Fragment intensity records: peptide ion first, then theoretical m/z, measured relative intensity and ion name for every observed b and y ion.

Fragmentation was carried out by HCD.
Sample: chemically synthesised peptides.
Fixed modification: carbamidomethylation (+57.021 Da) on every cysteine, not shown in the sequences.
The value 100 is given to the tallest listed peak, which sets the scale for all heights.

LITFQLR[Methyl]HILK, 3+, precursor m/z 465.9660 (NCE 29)
147.113 6 (y1) / 227.175 10 (b2) / 260.197 9 (y2) / 373.281 1 (y3) / 461.303 4 (y7^2+)
512.309 12 (b8^2+) / 534.837 8 (y8^2+) / 568.851 1 (b9^2+) / 585.361 100 (y9^2+) / 641.903 23 (y10^2+)
680.457 1 (y5) / 793.541 2 (y6) / 921.599 4 (y7) / 1023.610 7 (b8)

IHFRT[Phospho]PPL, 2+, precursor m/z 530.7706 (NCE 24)
229.155 13 (y2) / 251.150 58 (b2) / 326.207 100 (y3) / 398.219 9 (b3) / 416.697 2 (b6^2+)
465.223 8 (b7^2+) / 474.229 85 (y7^2+) / 554.320 3 (b4) / 663.323 10 (y5) / 735.334 27 (b5)
810.391 90 (y6) / 832.387 2 (b6) / 947.450 5 (y7)

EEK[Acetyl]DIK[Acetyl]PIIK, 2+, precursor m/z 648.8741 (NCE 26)
147.113 15 (y1) / 259.092 4 (b2) / 260.197 12 (y2) / 373.281 2 (y3) / 429.198 10 (b3)
470.334 93 (y4) / 519.832 61 (y8^2+) / 544.225 4 (b4) / 584.353 2 (y9^2+) / 640.439 92 (y5)
657.309 5 (b5) / 753.523 40 (y6) / 827.415 5 (b6) / 868.550 100 (y7) / 1037.551 1 (b8)
1038.656 16 (y8) / 1150.635 1 (b9)

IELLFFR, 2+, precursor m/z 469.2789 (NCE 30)
175.119 12 (y1) / 243.134 57 (b2) / 322.187 9 (y2) / 356.218 9 (b3) / 469.256 45 (y3)
582.340 40 (y4) / 695.424 100 (y5) / 824.466 45 (y6)

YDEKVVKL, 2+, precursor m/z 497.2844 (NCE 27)
132.102 47 (y1) / 260.197 88 (y2) / 279.098 100 (b2) / 293.718 3 (y5^2+) / 358.239 53 (y6^2+)
359.265 27 (y3) / 408.140 24 (b3) / 415.753 43 (y7^2+) / 431.737 49 (b7^2+) / 458.334 25 (y4)
536.235 22 (b4) / 586.429 25 (y5) / 635.304 54 (b5) / 715.471 52 (y6) / 734.372 81 (b6)
830.498 45 (y7) / 862.467 8 (b7)